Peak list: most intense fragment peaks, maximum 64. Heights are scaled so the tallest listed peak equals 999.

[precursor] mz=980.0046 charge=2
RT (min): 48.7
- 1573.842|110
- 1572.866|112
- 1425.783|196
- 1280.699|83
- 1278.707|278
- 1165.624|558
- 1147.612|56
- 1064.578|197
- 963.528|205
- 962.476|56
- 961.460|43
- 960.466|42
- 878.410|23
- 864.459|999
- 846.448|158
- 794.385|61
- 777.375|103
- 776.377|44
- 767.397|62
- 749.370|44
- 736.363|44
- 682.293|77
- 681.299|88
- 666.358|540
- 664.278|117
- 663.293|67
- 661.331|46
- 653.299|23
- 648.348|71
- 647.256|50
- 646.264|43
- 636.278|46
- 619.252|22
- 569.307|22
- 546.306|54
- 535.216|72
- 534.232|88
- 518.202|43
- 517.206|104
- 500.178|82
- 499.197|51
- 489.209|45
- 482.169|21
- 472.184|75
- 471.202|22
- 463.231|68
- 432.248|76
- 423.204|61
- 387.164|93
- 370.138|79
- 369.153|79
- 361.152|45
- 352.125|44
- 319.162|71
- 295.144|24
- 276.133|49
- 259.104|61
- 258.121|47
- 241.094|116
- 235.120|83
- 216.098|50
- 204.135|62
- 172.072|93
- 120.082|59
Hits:
1. NGSQFFITTVPTPHLDGK | 99%
Mods: none | Molecular formula: C89H135N23O27 | Theoretical neutral mass: 1957.9898 Da | Precursor mass error: +2.5 ppm | Bond coverage: 14 of 17 | Protein: Peptidyl-prolyl cis-trans isomerase D (PPID, Q08752) | Precursor neutral mass: 1957.995 Da
Ion assignments:
204.135 → y2+
319.162 → y3+
432.248 → y4+
569.307 → y5+
666.358 → y6+
864.459 → y8+
963.528 → y9+
1064.578 → y10+
1165.624 → y11+
1278.707 → y12+
1425.783 → y13+
172.072 → b2+
259.104 → b3+
387.164 → b4+
534.232 → b5+
681.299 → b6+
794.385 → b7+
648.348 → y6-H2O+
846.448 → y8-H2O+
1147.612 → y11-H2O+
241.094 → b3-H2O+
369.153 → b4-H2O+
370.138 → b4-NH3+
517.206 → b5-NH3+
663.293 → b6-H2O+
664.278 → b6-NH3+
776.377 → b7-H2O+
878.410 → b8-NH3+
216.098 → int. SQ
235.120 → int. PH
276.133 → int. QF
295.144 → int. FF
423.204 → int. QFF
463.231 → int. PHLD
546.306 → int. PTPHL
661.331 → int. PTPHLD
120.082 → imm. F

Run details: Species: Homo sapiens. Fragmentation was carried out by HCD.